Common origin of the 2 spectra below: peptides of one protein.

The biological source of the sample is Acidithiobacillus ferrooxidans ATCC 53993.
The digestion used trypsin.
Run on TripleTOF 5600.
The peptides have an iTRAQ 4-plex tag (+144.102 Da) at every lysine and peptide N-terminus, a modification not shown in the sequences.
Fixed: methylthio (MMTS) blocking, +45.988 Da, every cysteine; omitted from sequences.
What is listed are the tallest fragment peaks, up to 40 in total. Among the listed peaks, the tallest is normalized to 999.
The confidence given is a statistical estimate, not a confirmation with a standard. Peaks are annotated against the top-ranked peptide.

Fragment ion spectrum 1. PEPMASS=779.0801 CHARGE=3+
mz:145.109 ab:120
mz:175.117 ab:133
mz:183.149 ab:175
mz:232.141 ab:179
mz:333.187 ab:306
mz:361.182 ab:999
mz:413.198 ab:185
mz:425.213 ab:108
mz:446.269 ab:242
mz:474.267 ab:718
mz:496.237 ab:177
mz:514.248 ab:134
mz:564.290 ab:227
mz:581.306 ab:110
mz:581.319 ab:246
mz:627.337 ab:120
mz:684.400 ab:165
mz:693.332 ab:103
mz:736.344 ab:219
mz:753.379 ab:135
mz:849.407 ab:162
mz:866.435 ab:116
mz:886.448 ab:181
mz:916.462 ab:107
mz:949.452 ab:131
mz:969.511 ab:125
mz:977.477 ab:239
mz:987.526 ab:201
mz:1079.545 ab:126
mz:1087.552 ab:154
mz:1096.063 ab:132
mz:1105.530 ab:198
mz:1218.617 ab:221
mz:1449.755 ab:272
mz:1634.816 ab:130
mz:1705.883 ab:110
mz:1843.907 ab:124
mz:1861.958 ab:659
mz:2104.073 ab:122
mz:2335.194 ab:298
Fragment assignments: 175.117 y1 +R | 581.319 y4 +SYR | 753.379 y6 +GD | 866.435 y7 +L | 1449.755 y12 | 1861.958 y16 | 2104.073 y18 +EI | 232.141 b1 +S | 361.182 b2 +E | 474.267 b3 +I | 684.400 b5 +PI | 886.448 b7 +SD | 987.526 b8 +T | 564.290 y4-NH3 | 736.344 y6-NH3 | 849.407 y7-NH3 | 425.213 y7-NH3++ | 977.477 y8-NH3 | 1105.530 y9-NH3 | 1218.617 y10-NH3 | 1634.816 y14-NH3 | 969.511 b8-H2O | 333.187 a2 | 446.269 a3 | 413.198 PISD internal | 514.248 PISDT internal | 145.109 cleaved tag
Best match: SEIPISDTILQQLGDSYRR
Posterior probability: 99%

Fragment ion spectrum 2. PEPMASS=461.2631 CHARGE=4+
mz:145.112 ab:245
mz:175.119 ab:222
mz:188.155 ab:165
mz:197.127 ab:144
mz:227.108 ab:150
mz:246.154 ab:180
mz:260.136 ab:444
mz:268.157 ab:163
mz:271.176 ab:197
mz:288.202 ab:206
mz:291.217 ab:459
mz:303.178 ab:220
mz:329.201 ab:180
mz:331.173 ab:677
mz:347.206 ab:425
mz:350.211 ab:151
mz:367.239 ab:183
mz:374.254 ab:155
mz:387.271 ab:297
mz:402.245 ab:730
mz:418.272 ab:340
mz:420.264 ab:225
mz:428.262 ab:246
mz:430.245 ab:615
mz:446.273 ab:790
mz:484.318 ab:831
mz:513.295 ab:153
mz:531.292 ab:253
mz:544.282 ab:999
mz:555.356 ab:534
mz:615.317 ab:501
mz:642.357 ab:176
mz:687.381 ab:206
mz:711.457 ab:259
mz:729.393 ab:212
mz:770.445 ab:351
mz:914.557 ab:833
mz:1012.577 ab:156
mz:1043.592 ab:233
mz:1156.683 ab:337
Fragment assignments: 291.217 y1 +K | 420.264 y2 +E | 914.557 y6 | 1043.592 y7 +E | 1156.683 y8 +L | 260.136 b1 +D | 331.173 b2 +A | 430.245 b3 +V | 544.282 b4 +N | 615.317 b5 +A | 531.292 y3-NH3 | 687.381 y4-NH3 | 513.295 y7-H2O++ | 303.178 a2 | 402.245 a3
Best match: DAVNAALEPLRQEK
Posterior probability: 99%

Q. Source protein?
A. Isoleucine--tRNA ligase (ileS, A0A2W1K678).

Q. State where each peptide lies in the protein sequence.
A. SEIPISDTILQQLGDSYRR (639-657), DAVNAALEPLRQEK (818-831).

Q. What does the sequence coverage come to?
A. In residues: 33 of 937, or 4%.